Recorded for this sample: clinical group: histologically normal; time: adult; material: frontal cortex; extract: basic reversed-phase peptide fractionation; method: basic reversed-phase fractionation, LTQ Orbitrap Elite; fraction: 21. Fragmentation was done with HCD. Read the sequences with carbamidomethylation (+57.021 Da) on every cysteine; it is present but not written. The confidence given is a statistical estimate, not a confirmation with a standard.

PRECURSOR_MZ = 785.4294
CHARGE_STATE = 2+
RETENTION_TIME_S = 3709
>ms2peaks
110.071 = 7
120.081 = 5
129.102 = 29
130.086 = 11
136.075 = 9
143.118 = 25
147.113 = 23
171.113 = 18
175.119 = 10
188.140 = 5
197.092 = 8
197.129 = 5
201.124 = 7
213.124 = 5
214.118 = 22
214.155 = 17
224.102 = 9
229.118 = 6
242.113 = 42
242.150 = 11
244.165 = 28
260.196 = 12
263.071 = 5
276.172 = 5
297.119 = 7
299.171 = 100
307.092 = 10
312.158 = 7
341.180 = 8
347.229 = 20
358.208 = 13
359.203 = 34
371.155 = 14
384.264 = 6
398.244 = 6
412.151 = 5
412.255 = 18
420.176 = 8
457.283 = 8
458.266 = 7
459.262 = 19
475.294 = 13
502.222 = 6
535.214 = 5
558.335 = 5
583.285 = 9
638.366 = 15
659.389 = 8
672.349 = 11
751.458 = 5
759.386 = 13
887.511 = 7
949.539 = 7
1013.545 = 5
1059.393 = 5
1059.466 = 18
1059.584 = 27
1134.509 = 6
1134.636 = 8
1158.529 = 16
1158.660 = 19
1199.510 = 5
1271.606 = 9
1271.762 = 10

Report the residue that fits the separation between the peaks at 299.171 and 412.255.
gap=113.084; residue=leucine or isoleucine (L/I); residue mass=113.084

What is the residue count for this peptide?
Length: 15 residues.

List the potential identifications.
GIQIVGDDLTVTNPK
Conf.: 0.99

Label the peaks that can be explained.
y_1-H2O = 129.102, y_1-NH3 = 130.086, a_2 = 143.118, y_1 = 147.113, b_2 = 171.113, y_2 = 244.165, b_3 = 299.171, y_3-NH3 = 341.180, y_3 = 358.208, b_4 = 412.255

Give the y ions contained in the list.
y1, y2 and y3.

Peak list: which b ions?
b2, b3 and b4.

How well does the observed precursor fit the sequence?
m/z calculated: 785.4278. Resulting error: +2.1 ppm.